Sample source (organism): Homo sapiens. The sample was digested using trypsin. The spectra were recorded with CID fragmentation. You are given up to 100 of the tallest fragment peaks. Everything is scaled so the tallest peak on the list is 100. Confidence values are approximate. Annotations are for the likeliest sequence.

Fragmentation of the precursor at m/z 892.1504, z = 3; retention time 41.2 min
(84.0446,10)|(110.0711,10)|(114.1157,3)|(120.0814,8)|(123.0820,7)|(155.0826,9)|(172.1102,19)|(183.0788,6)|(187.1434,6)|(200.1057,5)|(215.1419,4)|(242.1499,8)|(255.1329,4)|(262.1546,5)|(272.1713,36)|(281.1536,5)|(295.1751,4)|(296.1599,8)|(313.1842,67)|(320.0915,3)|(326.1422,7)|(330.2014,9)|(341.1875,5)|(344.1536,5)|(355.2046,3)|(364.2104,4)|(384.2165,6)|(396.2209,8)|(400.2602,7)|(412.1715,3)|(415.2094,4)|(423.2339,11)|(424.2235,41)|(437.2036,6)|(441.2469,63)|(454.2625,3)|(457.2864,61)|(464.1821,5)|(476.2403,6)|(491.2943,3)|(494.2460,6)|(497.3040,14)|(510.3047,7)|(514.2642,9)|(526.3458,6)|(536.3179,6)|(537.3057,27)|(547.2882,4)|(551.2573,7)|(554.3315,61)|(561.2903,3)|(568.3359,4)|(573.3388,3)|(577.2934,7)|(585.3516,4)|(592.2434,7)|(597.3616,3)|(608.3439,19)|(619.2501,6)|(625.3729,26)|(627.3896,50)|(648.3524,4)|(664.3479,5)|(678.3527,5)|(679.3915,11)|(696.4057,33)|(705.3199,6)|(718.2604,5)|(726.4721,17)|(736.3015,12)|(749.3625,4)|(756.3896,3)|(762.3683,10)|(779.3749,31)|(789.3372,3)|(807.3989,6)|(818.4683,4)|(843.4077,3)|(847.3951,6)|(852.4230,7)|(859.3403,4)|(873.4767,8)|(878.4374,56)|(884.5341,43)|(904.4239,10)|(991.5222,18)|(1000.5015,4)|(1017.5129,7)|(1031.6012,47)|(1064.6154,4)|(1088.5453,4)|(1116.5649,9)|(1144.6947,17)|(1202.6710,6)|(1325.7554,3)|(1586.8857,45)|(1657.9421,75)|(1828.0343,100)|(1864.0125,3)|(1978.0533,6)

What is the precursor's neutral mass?
That works out to 2673.429 Da: (m/z − 1.00728) × 3.

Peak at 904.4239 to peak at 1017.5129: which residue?
Delta = 113.0890; match: leucine or isoleucine (L/I) (residue mass 113.0841).

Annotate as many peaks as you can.
272.1713 -> y2 +PR, 400.2602 -> y3 +K, 457.2864 -> y4 +G, 627.3896 -> y6 +AV, 726.4721 -> y7 +V, 884.5341 -> y9 +SA, 1031.6012 -> y10 +F, 1144.6947 -> y11 +L, 1586.8857 -> y17, 1657.9421 -> y18 +A, 1828.0343 -> y20 +GL, 200.1057 -> b2 +QA, 313.1842 -> b3 +L, 441.2469 -> b4 +Q, 554.3315 -> b5 +L, 625.3729 -> b6 +A, 696.4057 -> b7 +A, 847.3951 -> b8 +C[+47.9847], 904.4239 -> b9 +G, 1017.5129 -> b10 +L, 1088.5453 -> b11 +A, 183.0788 -> b2-NH3, 295.1751 -> b3-H2O, 296.1599 -> b3-NH3, 423.2339 -> b4-H2O, 424.2235 -> b4-NH3, 536.3179 -> b5-H2O, 537.3057 -> b5-NH3, 608.3439 -> b6-NH3, 172.1102 -> a2, 242.1499 -> internal LQ, 84.0446 -> immonium Q-NH3, 120.0814 -> immonium F

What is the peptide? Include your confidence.
  QALQLAAC[+47.9847]GLAGGSAAVLFSAVAVGKPR | 90%